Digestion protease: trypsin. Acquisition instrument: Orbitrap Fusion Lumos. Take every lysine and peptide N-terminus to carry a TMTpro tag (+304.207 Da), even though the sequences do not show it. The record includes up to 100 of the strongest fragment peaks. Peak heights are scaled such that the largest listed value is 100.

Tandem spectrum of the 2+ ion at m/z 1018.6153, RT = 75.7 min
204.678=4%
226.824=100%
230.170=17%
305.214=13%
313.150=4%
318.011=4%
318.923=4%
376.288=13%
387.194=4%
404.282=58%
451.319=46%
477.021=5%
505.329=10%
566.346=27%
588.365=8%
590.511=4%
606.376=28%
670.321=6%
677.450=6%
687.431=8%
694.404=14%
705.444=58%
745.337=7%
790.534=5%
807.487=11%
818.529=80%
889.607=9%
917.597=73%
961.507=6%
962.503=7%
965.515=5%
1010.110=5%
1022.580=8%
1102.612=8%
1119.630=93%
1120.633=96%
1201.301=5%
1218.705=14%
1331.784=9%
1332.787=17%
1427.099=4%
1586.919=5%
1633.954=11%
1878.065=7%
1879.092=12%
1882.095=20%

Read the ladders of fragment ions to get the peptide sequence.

From precursor m/z 1018.6153 and charge 2+, the neutral mass comes to 2035.216 Da.

Start at 19.018 (water plus a proton) and follow the y series from the C-terminus:
y1 451.319: +432.301 = K(+304.21)
y2 566.346: +115.027 = D
y3 694.404: +128.058 = Q
y4 807.487: +113.083 = L/I
y6 1022.580: +215.093 = a gap that could be N + T, or Q + S
y7 1119.630: +97.050 = P
y8 1218.705: +99.075 = V
y9 1331.784: +113.079 = L/I
The last y ion falls 704.44 short of MH+, which corresponds to a gap, left open

b series from the N-terminal end, starting value H+ (1.007):
b1 404.282: +403.275 = V with the terminal +304.21
b2 505.329: +101.047 = T
b3 606.376: +101.047 = T
b4 705.444: +99.068 = V
b5 818.529: +113.085 = L/I
b6 917.597: +99.068 = V

That gives VTTVLVP[215.093 Da]LQDK; these steps do not settle the rest. I and L are not distinguished.

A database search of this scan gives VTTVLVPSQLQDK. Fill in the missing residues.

The gap of 215.093 is SQ, calculated 215.091.
Peptide mass: 2035.217 Da (calculated).

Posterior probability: 99%
Fragment ions:
y(1)	451.319
y(2)	566.346
y(3)	694.404
y(4)	807.487
y(6)	1022.580
y(7)	1119.630
y(8)	1218.705
y(9)	1331.784
b(1)	404.282
b(2)	505.329
b(3)	606.376
b(4)	705.444
b(5)	818.529
b(6)	917.597
y(7)-NH3	1102.612
b(3)-H2O	588.365
b(4)-H2O	687.431
a(1)	376.288
a(4)	677.450
a(5)	790.534
a(6)	889.607
int PSQ	313.150
cleaved tag	305.214
y(7) isotope	1120.633